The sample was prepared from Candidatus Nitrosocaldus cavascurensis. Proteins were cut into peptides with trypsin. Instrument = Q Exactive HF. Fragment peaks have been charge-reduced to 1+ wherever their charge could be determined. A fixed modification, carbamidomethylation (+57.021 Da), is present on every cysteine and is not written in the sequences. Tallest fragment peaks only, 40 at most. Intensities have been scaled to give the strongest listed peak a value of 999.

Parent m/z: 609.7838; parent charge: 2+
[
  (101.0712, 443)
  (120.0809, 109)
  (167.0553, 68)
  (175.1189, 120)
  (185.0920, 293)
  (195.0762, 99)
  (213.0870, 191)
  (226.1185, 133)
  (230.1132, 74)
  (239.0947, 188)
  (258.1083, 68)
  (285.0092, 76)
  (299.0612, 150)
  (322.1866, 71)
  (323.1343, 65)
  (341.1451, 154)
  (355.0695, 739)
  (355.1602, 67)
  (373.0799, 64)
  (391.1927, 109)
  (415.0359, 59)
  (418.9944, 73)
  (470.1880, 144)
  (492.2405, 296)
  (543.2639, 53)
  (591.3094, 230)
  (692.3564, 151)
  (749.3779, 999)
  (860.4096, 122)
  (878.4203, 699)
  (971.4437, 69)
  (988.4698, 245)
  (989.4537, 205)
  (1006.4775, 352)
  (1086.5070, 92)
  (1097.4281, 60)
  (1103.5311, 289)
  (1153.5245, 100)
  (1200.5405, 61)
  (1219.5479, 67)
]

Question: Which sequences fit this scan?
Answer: DPQEGTVTSER (almost certain, 99%)

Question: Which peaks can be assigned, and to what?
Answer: 101.0712 (imm(Q)), 175.1189 (y(1)), 185.0920 (a(2)), 195.0762 (b(2)-H2O), 213.0870 (b(2)), 226.1185 (internal PQ), 230.1132 (internal QE-CO), 258.1083 (internal QE), 323.1343 (b(3)-H2O), 341.1451 (b(3)), 355.1602 (internal PQE), 391.1927 (y(3)), 470.1880 (b(4)), 492.2405 (y(4)), 543.2639 (y(10)-H2O²⁺), 591.3094 (y(5)), 692.3564 (y(6)), 749.3779 (y(7)), 860.4096 (y(8)-H2O), 878.4203 (y(8)), 988.4698 (y(9)-H2O), 989.4537 (y(9)-NH3), 1006.4775 (y(9)), 1086.5070 (y(10)-NH3), 1103.5311 (y(10))